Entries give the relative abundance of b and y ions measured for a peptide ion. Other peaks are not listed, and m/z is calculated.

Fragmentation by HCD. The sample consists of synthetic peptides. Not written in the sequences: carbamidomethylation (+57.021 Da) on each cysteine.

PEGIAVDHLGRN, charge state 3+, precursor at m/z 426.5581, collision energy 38
133.061 7 y(1)
227.103 54 b(2)
284.124 65 b(3)
289.162 6 y(2)
298.667 48 y(5)++
346.183 100 y(3)
356.180 27 y(6)++
397.208 25 b(4)
405.714 15 y(7)++
410.203 1 b(8)++
441.233 27 y(8)++
459.267 93 y(4)
468.245 17 b(5)
497.775 3 y(9)++
526.286 4 y(10)++
567.314 1 b(6)
596.326 89 y(5)
682.341 6 b(7)
711.353 55 y(6)
810.422 24 y(7)
881.459 35 y(8)

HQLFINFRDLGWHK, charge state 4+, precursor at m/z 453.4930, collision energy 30
147.113 13 y(1)
263.642 2 b(4)++
264.140 2 y(4)++
266.125 46 b(2)
284.172 19 y(2)
320.682 11 y(5)++
379.209 74 b(3)
456.246 3 y(7)++
470.251 5 y(3)
526.277 84 b(4)
527.273 35 y(4)
529.780 20 y(8)++
586.304 9 b(9)++
586.802 100 y(9)++
639.361 5 b(5)
640.357 8 y(5)
643.344 29 y(10)++
716.878 4 y(11)++
755.383 2 y(6)

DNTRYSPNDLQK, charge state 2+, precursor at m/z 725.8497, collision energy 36
147.113 11 y(1)
230.077 4 b(2)
275.171 7 y(2)
388.255 6 y(3)
417.691 1 b(7)++
474.712 2 b(8)++
487.226 7 b(4)
503.282 1 y(4)
532.226 5 b(9)++
650.289 4 b(5)
668.336 3 y(11)++
714.378 5 y(6)
737.321 24 b(6)
801.410 2 y(7)
834.374 4 b(7)
948.417 18 b(8)
964.473 1 y(8)
1063.444 100 b(9)
1176.528 16 b(10)
1304.587 7 b(11)

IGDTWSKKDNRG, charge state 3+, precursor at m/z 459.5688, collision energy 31
171.113 7 b(2)
346.183 14 y(3)
402.720 5 y(7)++
461.210 4 y(4)
495.759 8 y(8)++
516.261 3 b(9)++
546.283 21 y(9)++
589.305 7 y(5)
603.797 19 y(10)++
632.307 100 y(11)++
717.400 6 y(6)
804.432 10 y(7)

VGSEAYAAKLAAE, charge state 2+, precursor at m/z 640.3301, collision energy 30
157.097 64 b(2)
219.098 36 y(2)
244.129 49 b(3)
290.135 31 y(3)
373.172 51 b(4)
454.248 7 y(9)++
495.766 11 b(10)++
531.285 7 b(11)++
602.351 58 y(6)
607.272 18 b(6)
673.388 96 y(7)
678.309 27 b(7)
877.441 9 b(9)
907.488 100 y(9)
990.525 47 b(10)
1036.531 20 y(10)
1061.563 49 b(11)
1123.563 13 y(11)
1180.584 36 y(12)

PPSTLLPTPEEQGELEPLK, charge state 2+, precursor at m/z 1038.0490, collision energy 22
147.113 2 y(1)
357.250 38 y(3)
486.292 3 y(4)
496.277 19 b(5)
599.376 3 y(5)
609.361 91 b(6)
733.872 3 y(13)++
807.461 11 b(8)
989.523 16 y(18)++
1162.599 4 b(11)
1268.637 14 y(11)
1369.685 3 y(12)
1466.737 100 y(13)
1476.722 9 b(14)
1579.821 19 y(14)
1589.806 3 b(15)
1718.848 31 b(16)
1928.985 3 b(18)

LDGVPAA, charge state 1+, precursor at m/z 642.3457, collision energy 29
258.145 100 y(3)
286.140 7 b(3)
357.213 13 y(4)
385.208 8 b(4)
482.261 1 b(5)
553.298 2 b(6)

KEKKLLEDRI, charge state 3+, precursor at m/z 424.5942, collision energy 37
132.102 2 y(1)
258.145 7 b(2)
288.203 29 y(2)
386.240 7 b(3)
403.230 33 y(3)
443.771 2 y(7)++
507.819 2 y(8)++
514.335 3 b(4)
532.273 100 y(4)
572.340 2 y(9)++
645.357 86 y(5)
758.441 41 y(6)
886.536 21 y(7)

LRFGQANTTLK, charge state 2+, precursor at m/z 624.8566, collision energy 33
147.113 100 y(1)
260.197 66 y(2)
270.192 24 b(2)
301.674 3 b(5)++
337.193 5 b(6)++
361.245 22 y(3)
394.214 16 b(7)++
417.261 5 b(3)
444.738 32 b(8)++
462.292 12 y(4)
474.282 8 b(4)
495.262 3 b(9)++
568.315 5 y(10)++
576.335 9 y(5)
602.341 41 b(5)
647.372 10 y(6)
673.378 51 b(6)
775.431 2 y(7)
787.421 69 b(7)
832.452 9 y(8)
888.469 35 b(8)
979.521 23 y(9)
989.516 82 b(9)
1102.600 43 b(10)

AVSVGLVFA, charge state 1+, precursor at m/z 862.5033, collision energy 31
171.113 40 b(2)
237.123 48 y(2)
258.145 40 b(3)
357.213 88 b(4)
414.235 67 b(5)
527.319 100 b(6)

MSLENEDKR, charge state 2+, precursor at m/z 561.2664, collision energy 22
175.119 16 y(1)
219.080 25 b(2)
303.214 100 y(2)
332.164 8 b(3)
395.688 10 y(6)++
418.241 7 y(3)
452.230 78 y(7)++
461.206 17 b(4)
495.746 78 y(8)++
547.283 10 y(4)
661.326 42 y(5)
790.369 48 y(6)
819.319 73 b(7)
903.453 30 y(7)
947.414 5 b(8)
990.485 28 y(8)